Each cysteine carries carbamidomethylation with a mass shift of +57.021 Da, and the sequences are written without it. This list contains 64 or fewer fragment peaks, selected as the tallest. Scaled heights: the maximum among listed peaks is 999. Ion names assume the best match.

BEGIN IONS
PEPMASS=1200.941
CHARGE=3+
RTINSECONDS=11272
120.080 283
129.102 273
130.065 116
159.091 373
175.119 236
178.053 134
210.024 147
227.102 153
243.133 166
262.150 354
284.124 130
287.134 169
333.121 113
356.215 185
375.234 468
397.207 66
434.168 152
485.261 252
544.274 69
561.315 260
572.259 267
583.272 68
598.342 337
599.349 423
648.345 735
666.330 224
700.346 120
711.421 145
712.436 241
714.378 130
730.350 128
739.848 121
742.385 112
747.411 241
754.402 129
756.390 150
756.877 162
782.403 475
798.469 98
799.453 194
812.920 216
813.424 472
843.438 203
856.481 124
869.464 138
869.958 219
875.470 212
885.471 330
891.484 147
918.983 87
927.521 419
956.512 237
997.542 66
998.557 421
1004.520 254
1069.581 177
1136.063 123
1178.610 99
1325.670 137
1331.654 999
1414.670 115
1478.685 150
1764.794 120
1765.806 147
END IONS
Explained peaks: 120.080 b3-H2O 2+ | 159.091 imm. W | 175.119 y1 | 227.102 int. EP | 262.150 y2 | 284.124 int. PEG | 287.134 int. TGQ | 333.121 int. GQM(+15.99) | 375.234 y3 | 397.207 int. LPEG | 434.168 int. TGQM(+15.99) | 544.274 a6 | 561.315 y4 | 572.259 b6 | 648.345 y5 | 666.330 y11 2+ | 730.350 int. PEGLFW | 739.848 y12 2+ | 747.411 y6 | 754.402 a8 | 782.403 b8 | 812.920 b15 2+ | 869.464 b16 2+ | 869.958 b16 2+ 13C | 875.470 y7 | 918.983 b17 2+ | 1004.520 y8 | 1178.610 b12 | 1325.670 b13 | 1331.654 y11 | 1478.685 y12 | 1764.794 y15 | 1765.806 y15 13C
Best match: AKGGEEPLPEGLFWLLVTGQM(+15.99)PTEEQVSWLSR
Est. probability: 0.99
Modifications: oxidation on M21 | Monoisotopic mass: 3599.7970 Da | Intensity explained: 56% | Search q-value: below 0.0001 | Residues whose order the peaks leave open: A1-E6, P7-L8, P9-L12, W14-L15, T18-Q20, P22-E24

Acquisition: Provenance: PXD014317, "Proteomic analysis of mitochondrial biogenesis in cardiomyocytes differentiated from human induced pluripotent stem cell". Species listed for the study: Homo sapiens and Mus musculus. Isolated mitochondria lysed in 4% SDS Tris buffer; 15 µg protein run on SDS-PAGE, whole lane excised, in-gel trypsin digestion, C18 desalting; LC-MS/MS on Q Exactive. Sample conditions: material: heart; time: adult (90 days); extract: mitochondria-enriched protein extract. The digestion used trypsin. These spectra were measured on Q Exactive.